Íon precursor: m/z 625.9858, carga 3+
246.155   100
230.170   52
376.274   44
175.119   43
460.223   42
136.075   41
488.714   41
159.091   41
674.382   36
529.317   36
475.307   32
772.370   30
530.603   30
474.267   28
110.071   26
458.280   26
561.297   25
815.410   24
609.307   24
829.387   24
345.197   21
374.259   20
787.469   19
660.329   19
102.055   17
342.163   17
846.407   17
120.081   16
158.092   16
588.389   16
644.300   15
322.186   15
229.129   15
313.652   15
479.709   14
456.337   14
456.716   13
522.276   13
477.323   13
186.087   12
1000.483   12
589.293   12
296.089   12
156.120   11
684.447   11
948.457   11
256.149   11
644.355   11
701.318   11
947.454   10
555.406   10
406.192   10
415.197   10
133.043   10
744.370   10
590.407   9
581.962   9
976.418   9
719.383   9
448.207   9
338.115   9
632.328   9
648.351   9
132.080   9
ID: (+229.16)-DDPSGQM(+15.99)LLLLSDAR
Match confidence: strong
Modifications: a TMT 6/10/11-plex tag on the N-terminus and oxidation on M7; Monoisotopic mass: 1874.9611 Da; Precursor error: -13.6 ppm; Share of listed intensity explained: 31%; Bond coverage: 9 of 14; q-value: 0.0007; From protein: Plectin (Plec, Q9QXS1); Location: 4011-4025; Species: Mus musculus; Neutral mass: 1874.936 Da; Order taken from the database: P3-Q6, L11-D13
Peak labels:
158.092 y1-NH3+
175.119 y1+
229.129 y2-NH3+
230.170 cleaved tag
246.155 y2+
345.197 b1+
460.223 b2+
561.297 y5+
674.382 y6+
787.469 y7+
829.387 b6+
976.418 b7+

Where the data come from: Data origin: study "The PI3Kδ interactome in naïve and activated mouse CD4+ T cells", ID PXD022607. Origin (species): Mus musculus. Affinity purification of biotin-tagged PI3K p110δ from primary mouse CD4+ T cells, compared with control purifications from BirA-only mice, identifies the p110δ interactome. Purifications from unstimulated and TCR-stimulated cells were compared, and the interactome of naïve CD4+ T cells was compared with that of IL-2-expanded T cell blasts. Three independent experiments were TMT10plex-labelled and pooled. Conditions of this sample: material: CD4+ T cell blasts; extract: streptavidin affinity purification; mixed: p110δ-AviTag vs control pull-down, unstimulated vs TCR-stimulated. Proteins were subjected to digestion with trypsin. Recorded with HCD fragmentation (instrument: Q Exactive Plus).